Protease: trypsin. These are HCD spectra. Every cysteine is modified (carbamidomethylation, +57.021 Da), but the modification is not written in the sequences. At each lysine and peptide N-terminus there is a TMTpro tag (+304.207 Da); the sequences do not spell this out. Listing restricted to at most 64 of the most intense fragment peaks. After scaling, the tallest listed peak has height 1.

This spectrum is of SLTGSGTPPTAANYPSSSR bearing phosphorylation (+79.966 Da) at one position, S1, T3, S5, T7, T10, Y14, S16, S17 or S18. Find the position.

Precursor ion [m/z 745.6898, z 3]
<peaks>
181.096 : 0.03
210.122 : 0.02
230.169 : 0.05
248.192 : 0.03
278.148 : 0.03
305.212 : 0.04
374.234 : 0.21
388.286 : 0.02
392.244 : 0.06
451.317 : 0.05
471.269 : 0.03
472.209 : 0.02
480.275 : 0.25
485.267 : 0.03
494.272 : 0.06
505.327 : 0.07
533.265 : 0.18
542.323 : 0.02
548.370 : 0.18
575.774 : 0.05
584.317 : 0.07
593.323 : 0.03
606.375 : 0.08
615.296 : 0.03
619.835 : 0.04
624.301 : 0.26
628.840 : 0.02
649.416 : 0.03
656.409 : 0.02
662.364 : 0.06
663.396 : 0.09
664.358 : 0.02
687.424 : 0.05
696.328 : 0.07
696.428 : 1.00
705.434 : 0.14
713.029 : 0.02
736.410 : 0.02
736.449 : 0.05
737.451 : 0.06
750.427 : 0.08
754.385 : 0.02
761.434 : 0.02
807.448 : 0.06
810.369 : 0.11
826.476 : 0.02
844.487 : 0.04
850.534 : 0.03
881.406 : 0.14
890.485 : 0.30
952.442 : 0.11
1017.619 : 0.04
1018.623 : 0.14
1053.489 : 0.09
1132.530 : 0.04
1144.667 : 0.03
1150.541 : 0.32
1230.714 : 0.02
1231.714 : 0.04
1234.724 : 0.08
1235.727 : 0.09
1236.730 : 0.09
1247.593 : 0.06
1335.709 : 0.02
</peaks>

The site turns out to be T7: SLTGSGT(ph)PPTAANYPSSSR. Putting the modification on T7 matches b5 at 750.427 and b6 at 807.448; putting it on S5 does not. When tested against y12^2 at 624.301, y10 at 1053.489 and y11 at 1150.541, the placement at T7 holds and the placement at T10 does not. Placement on T7 fits b3 at 606.375, b4 at 663.396 and b5 at 750.427; placement on T3 does not.

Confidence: firm
Fragment ions: 305.212 (tag ion) | 392.244 (b1) | 505.327 (b2) | 533.265 (y5) | 575.774 (y11^2) | 606.375 (b3) | 615.296 (y12-H2O^2) | 624.301 (y12^2) | 663.396 (b4) | 696.328 (y6) | 713.029 (p-H3PO4^3) | 750.427 (b5) | 807.448 (b6) | 810.369 (y7) | 881.406 (y8) | 890.485 (b7-H3PO4) | 952.442 (y9) | 1053.489 (y10) | 1132.530 (y11-H2O) | 1150.541 (y11) | 1247.593 (y12)